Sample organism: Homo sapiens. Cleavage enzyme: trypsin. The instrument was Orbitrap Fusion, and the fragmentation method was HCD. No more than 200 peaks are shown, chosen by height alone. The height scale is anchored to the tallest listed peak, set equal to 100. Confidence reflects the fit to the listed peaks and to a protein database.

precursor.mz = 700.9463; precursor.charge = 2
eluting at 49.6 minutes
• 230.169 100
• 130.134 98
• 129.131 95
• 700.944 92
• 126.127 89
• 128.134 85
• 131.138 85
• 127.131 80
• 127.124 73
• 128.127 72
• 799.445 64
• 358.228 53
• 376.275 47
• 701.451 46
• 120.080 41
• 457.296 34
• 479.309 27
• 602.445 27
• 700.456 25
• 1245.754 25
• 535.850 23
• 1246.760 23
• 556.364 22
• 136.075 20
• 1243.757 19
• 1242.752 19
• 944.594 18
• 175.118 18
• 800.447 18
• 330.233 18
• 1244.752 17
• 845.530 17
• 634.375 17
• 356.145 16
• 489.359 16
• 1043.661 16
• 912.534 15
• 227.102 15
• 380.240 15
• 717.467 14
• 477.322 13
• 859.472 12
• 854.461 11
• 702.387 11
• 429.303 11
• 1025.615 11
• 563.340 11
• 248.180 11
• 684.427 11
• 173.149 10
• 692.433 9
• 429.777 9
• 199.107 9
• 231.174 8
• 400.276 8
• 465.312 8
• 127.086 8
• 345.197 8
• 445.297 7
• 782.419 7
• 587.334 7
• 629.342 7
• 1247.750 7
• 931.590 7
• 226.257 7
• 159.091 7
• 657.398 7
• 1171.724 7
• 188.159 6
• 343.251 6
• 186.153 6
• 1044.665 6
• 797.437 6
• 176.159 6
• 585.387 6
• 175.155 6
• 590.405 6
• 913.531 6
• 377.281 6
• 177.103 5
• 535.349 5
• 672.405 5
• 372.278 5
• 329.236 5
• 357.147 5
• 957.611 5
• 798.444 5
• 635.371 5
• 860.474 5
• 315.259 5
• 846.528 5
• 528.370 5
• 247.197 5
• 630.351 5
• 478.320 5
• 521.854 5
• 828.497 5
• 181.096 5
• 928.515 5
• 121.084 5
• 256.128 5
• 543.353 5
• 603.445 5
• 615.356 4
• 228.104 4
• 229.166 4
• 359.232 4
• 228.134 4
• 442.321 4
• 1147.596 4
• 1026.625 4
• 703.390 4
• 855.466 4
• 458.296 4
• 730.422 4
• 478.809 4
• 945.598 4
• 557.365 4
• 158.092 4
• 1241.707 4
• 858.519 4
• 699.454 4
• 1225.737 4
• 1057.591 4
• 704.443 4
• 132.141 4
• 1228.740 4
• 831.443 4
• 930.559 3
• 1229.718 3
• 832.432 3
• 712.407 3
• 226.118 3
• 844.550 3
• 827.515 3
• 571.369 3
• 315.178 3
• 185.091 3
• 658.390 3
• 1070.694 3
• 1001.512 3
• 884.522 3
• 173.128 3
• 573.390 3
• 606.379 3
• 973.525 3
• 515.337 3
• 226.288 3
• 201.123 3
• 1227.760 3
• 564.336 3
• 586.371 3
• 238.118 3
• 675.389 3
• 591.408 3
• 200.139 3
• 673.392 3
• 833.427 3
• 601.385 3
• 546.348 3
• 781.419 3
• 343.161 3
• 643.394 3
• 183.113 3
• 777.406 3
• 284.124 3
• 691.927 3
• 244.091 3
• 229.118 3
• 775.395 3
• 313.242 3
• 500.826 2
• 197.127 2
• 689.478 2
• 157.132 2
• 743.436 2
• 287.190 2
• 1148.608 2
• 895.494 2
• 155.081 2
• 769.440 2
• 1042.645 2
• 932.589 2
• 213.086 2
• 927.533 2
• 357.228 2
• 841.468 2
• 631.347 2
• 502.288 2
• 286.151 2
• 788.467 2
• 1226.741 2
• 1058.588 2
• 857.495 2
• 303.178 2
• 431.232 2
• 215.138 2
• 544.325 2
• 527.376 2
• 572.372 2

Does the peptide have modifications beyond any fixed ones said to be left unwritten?
Yes, as follows: a TMT 6/10/11-plex tag on the N-terminus and a TMT 6/10/11-plex tag on K8.

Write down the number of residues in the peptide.
It has 8 residues.

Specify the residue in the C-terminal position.
That is lysine (K).

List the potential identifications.
1. [TMT6plex]-QVVQDLLK[TMT6plex] - 99%

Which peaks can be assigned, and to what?
376.275 y1, 489.359 y2, 602.445 y3, 717.467 y4, 845.530 y5, 944.594 y6, 1043.661 y7, 358.228 b1, 457.296 b2, 556.364 b3, 684.427 b4, 799.445 b5, 912.534 b6, 1025.615 b7, 699.454 y4-H2O, 827.515 y5-H2O, 828.497 y5-NH3, 782.419 b5-NH3, 330.233 a1, 429.303 a2, 528.370 a3, 692.433 p-NH3++, 700.944 p++, 343.161 int VQD, 230.169 tag ion, 126.127 reporter ion, 127.124 reporter ion, 127.131 reporter ion, 128.127 reporter ion, 128.134 reporter ion, 129.131 reporter ion, 130.134 reporter ion, 131.138 reporter ion, 132.141 reporter ion iso1, 231.174 tag ion iso1, 359.232 b1 iso1, 377.281 y1 iso1, 458.296 b2 iso1, 557.365 b3 iso1, 603.445 y3 iso1, 701.451 p++ iso1, 800.447 b5 iso1, 846.528 y5 iso1, 913.531 b6 iso1, 945.598 y6 iso1, 1026.625 b7 iso1, 1044.665 y7 iso1

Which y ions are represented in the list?
y1, y2, y3, y4, y5, y6 and y7.